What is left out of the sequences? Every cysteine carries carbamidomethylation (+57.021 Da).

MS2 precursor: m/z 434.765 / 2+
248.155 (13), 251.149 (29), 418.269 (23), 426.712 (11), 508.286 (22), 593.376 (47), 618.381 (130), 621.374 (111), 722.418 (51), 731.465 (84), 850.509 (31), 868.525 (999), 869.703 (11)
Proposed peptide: HIK(lac)GITK - 0.75
Neutral mass: 867.515 Da
Assigned peaks: 418.269: y4, 618.381: y5 +K(lac), 731.465: y6 +I, 251.149: b2 +HI, 508.286: b4 +K(lac)G, 621.374: b5 +I, 722.418: b6 +T, 593.376: a5, 868.525: prec

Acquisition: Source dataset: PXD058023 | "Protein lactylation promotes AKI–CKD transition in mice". This sample is of Mus musculus origin. The sample: material: kidney. Digestion of the proteins employed trypsin. Instrument of acquisition: timsTOF Pro. Charge deconvolution was applied to those fragments whose charge was readable.